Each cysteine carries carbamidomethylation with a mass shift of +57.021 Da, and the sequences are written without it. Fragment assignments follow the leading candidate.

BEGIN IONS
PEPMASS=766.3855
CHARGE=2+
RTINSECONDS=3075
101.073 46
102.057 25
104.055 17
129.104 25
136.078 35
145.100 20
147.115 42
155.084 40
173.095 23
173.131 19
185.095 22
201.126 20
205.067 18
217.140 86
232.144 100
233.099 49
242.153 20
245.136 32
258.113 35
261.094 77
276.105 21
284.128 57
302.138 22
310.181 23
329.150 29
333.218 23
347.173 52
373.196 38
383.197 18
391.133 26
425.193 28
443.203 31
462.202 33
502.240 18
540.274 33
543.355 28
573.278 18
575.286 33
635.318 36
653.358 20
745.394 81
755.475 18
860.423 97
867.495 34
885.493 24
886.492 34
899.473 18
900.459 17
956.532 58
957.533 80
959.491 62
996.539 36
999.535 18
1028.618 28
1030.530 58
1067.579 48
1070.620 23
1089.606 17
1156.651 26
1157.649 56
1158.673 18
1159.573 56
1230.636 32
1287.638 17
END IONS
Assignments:
102.057 imm. E
129.104 y(1)-H2O
136.078 imm. Y
145.100 a(2)
147.115 y(1)
155.084 b(2)-H2O
173.095 b(2)
284.128 b(3)-H2O
302.138 b(3)
310.181 y(2)
540.274 y(4)
653.358 y(5)
867.495 y(7)
996.539 y(8)
1067.579 y(9)
1230.636 y(10)
Candidate peptides: {"ATEYAETLLTEYK": 0.90}
Mods: none; Error: +7.2 ppm; Intensity explained: 23%; Species: Brochothrix thermosphacta; Measured neutral mass: 1530.756 Da; Order taken from the database: A1-T2, T7-L8, T10-E11
Another precursor seems to contribute: EMISIANNNPLSVK, 2+, precursor 765.42. Ions: b(2) 261.094, y(3) 333.218, y(5) 543.355, y(8) 885.493, y(9) 956.532, y(11) 1156.651

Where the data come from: The digesting enzyme was trypsin. MS instrument: Q Exactive HF-X | fragmentation: HCD.